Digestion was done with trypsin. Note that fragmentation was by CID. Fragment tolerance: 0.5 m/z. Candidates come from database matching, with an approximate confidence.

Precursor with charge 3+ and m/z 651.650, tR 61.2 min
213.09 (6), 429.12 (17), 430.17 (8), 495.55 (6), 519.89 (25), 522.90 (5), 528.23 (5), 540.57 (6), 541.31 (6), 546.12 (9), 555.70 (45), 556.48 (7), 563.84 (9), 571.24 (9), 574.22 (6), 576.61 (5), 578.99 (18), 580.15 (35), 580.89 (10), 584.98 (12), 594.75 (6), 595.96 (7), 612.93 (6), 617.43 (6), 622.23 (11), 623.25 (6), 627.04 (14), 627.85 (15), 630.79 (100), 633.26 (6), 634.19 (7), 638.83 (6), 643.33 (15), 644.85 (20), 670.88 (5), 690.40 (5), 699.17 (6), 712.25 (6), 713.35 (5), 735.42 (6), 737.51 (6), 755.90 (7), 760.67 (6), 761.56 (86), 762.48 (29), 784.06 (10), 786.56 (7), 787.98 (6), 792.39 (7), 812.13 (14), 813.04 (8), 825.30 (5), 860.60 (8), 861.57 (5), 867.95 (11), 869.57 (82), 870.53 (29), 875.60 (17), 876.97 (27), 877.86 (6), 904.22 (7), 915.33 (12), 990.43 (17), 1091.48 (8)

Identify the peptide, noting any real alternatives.
HFIEQGINVCLCQSYAK - confident

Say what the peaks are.
519.89 = b9^2; 555.70 = y10-18^2; 571.24 = b10^2; 627.85 = b11^2; 699.17 = y6; 712.25 = b6; 825.30 = b7; 904.22 = b16^2; 915.33 = y8

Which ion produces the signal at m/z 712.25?
m/z 712.25 is assigned as b6, that is, the first 6 residues (HFIEQG), charge 1+.